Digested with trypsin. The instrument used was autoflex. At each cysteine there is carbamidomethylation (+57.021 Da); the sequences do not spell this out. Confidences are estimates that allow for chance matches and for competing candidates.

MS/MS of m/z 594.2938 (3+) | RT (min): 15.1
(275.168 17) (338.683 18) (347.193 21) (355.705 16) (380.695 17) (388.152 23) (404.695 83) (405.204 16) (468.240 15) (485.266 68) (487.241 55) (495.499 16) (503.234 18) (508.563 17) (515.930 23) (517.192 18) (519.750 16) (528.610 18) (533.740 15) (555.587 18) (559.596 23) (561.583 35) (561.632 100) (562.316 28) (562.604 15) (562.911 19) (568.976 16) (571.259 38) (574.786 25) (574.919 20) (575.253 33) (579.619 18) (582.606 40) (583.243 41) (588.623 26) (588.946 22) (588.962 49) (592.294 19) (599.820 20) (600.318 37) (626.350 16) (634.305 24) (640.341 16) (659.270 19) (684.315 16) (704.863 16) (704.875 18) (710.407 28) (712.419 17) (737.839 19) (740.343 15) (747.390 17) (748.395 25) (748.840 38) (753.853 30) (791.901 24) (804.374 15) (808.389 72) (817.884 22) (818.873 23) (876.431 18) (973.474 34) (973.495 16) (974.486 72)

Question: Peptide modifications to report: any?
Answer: Yes, this peptide carries phosphorylation on S4.

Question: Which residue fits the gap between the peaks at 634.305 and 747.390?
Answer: Subtraction gives 113.085, which matches the residue mass of leucine or isoleucine (L/I) (113.084).

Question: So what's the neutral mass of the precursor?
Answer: Neutral mass = 3 × (m/z − 1.00728) = 1779.860 Da.

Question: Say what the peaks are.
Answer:
| m/z | ion |
|---|---|
| 275.17 | y2 |
| 634.31 | y5 |
| 747.39 | y6 |
| 876.43 | y7 |
| 973.47 | y8 |
| 487.24 | y8^2 |
| 599.82 | y10^2 |
| 748.84 | y12^2 |
| 583.24 | b4 |
| 808.39 | b6 |
| 404.70 | b6^2 |
| 753.85 | b12^2 |
| 817.88 | b13^2 |
| 485.27 | b4-98 |
| 710.41 | b6-98 |
| 640.34 | b11-98^2 |
| 704.86 | b12-98^2 |
| 561.63 | precursor-98^3 |
| 588.62 | precursor-17^3 |
| 588.96 | precursor-17^3+i |

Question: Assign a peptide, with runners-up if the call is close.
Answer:
1) KRMS[Phospho]PKPELTEEQK, 99%

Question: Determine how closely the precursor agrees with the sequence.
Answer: The theoretical value, m/z 594.2936, yields a relative error of +0.3 ppm.

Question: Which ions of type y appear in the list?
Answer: y2, y5, y6, y7, y8, y10 and y12.

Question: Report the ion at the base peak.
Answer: mz=561.632; ion=precursor-98^3; description=the whole peptide after loss of phosphoric acid

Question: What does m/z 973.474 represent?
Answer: The signal at m/z 973.474 is annotated y8: the last 8 residues (PELTEEQK), charge 1+.